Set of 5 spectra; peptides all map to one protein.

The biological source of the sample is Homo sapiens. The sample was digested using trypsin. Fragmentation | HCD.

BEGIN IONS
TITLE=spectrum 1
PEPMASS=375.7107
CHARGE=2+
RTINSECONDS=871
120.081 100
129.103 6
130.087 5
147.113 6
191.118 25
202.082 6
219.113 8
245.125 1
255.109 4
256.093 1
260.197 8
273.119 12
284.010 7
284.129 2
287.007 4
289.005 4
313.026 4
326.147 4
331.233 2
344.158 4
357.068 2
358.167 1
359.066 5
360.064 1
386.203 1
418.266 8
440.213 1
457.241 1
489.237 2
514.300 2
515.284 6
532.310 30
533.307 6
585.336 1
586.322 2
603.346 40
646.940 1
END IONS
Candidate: FANSALK
How sure: confident
Ion assignments: immonium F 120.081, y6 603.346, y5 532.310, a2 191.118, int. ANS 273.119, b2 219.113, y2 260.197, y4 418.266, y1 147.113, int. NS 202.082, y1-H2O 129.103, y5-NH3 515.284, y1-NH3 130.087, int. ANS-H2O 255.109, int. ANSA 344.158, y6-NH3 586.322, y3 331.233, y5-H2O 514.300, int. NSAL 386.203, y6-H2O 585.336

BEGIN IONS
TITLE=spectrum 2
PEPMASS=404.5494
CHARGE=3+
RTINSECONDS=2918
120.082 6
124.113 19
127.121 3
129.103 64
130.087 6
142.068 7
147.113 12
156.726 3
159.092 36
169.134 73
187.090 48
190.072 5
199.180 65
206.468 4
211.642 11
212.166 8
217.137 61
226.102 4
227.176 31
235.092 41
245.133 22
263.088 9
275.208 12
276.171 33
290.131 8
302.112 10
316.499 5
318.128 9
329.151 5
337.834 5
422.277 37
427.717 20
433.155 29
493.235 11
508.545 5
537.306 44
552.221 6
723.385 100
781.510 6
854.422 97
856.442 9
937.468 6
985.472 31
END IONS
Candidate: ILMMWDFKK
How sure: confident
Ion assignments: y5 723.385, y6 854.422, a2 199.180, y1-H2O 129.103, int. LM-CO 217.137, y4 537.306, int. MM-CO 235.092, y3 422.277, immonium W 159.092, int. FK 276.171, y7 985.472, b2 227.176, int. MWD 433.155, int. LM 245.133, y6²⁺ 427.717, y2 275.208, y1 147.113, y3²⁺ 211.642, y7²⁺ 493.235, int. WD 302.112, int. MW 318.128, int. MM 263.088, int. MW-CO 290.131, y1-NH3 130.087, immonium F 120.082

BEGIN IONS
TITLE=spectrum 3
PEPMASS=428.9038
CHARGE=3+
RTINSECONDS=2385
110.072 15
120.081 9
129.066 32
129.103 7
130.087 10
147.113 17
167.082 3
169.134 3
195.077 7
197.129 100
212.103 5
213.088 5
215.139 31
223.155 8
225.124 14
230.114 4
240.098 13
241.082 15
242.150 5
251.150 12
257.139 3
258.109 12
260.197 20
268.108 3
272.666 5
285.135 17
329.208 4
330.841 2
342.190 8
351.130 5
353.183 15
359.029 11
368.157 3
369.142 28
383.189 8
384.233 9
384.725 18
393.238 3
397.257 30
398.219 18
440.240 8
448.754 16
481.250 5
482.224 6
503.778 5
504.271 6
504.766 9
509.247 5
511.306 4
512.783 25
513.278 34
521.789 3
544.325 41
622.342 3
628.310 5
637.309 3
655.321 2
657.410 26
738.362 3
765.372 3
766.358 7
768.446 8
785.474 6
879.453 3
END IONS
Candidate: EIQEQLFHIK
How sure: confident
Ion assignments: y4 544.325, y8-NH3²⁺ 513.278, a2 215.139, y3 397.257, y5 657.410, y8-H2O²⁺ 512.783, y2 260.197, y6-NH3²⁺ 384.725, int. LFH 398.219, y1 147.113, int. FH 285.135, y7-H2O²⁺ 448.754, b3-H2O 353.183, immonium H 110.072, b2-H2O 225.124, int. QE-H2O 240.098, int. HI 251.150, int. QE 258.109, y1-NH3 130.087, immonium F 120.081, y6-NH3 768.446, int. HI-CO 223.155, y1-H2O 129.103, y6 785.474, b4-H2O 482.224, int. IQ 242.150, y4²⁺ 272.666, y5²⁺ 329.208, int. QE-CO 230.114, int. LFHI 511.306, y8²⁺ 521.789, int. FH-CO 257.139, y6²⁺ 393.238

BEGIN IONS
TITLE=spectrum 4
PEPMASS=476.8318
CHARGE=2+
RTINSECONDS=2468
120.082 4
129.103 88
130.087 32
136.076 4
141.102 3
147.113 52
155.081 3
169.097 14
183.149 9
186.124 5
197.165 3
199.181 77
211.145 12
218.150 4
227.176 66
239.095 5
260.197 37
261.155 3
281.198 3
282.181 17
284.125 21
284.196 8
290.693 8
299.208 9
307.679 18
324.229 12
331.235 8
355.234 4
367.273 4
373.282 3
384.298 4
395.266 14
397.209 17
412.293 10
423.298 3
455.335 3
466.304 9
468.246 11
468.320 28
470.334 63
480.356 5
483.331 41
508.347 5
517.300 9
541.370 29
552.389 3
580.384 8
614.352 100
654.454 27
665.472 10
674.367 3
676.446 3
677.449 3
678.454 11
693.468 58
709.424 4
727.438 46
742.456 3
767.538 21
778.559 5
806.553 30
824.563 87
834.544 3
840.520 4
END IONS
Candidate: KGLLAPLLK
How sure: confident
Ion assignments: y1-H2O 129.103, y8 824.563, int. LL-CO 199.181, int. LL 227.176, y4 470.334, b7 693.468, y1 147.113, b5 483.331, y2 260.197, y1-NH3 130.087, b8 806.553, y5 541.370, precursor-NH3²⁺ 468.320, y6 654.454, y7 767.538, b3-NH3 282.181, b4-NH3 395.266, b2-NH3 169.097, int. PLL 324.229, int. PL 211.145, b4 412.293, a7 665.472, int. PL-CO 183.149, b5-NH3 466.304, b3 299.208, b6 580.384, int. GLL 284.196, b6²⁺ 290.693, a8 778.559, b2 186.124, a4 384.298, int. GLLA 355.234, b3-H2O 281.198, a5 455.335, b7-NH3 676.446, a6 552.389, y3 373.282

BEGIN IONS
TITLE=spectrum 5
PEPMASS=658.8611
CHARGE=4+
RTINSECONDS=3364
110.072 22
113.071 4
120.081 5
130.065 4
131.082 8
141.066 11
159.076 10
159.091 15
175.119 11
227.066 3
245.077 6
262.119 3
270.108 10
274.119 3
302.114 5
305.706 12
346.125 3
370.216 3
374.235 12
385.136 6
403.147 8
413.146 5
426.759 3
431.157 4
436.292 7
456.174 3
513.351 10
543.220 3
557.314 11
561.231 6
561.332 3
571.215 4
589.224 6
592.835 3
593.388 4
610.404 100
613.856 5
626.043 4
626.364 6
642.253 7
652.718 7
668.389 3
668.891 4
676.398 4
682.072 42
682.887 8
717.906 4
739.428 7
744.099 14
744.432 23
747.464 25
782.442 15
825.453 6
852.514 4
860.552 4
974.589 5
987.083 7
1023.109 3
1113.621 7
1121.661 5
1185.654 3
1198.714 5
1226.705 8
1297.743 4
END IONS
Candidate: GTEDWAPPRFQIIFNIHPPLKR
How sure: confident
Ion assignments: y5 610.404, y17³⁺ 682.072, y6 747.464, y18³⁺ M+1 744.432, immonium H 110.072, immonium W 159.091, y19³⁺ 782.442, y18³⁺ 744.099, y6²⁺ 374.235, y5²⁺ 305.706, y1 175.119, b2-H2O 141.066, b2 159.076, b3-H2O 270.108, y4 513.351, a2 131.082, b4 403.147, y16²⁺ 987.083, int. PPLK 436.292, b6-H2O 642.253, int. PPRFQI 739.428, y20³⁺ 825.453, b4-H2O 385.136, a5 561.231, int. ED 245.077, b5 589.224, y9 1121.661, int. EDW-H2O 413.146, y8 974.589, int. DW 302.114, immonium F 120.081, b5-H2O 571.215, y7 860.552, int. EDW 431.157, y15³⁺ 626.043, int. TED 346.125, int. FN 262.119, int. ED-H2O 227.066, y9²⁺ 561.332, int. DW-CO 274.119

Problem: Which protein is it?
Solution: Protein associated with UVRAG as autophagy enhancer (RUBCNL, Q9H714).

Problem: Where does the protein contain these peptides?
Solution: GTEDWAPPRFQIIFNIHPPLKR (402-423), ILMMWDFKK (475-483), EIQEQLFHIK (524-533), FANSALK (541-547), KGLLAPLLK (573-581).

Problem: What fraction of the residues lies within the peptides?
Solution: Coverage: 57 of 662 residues, 9%.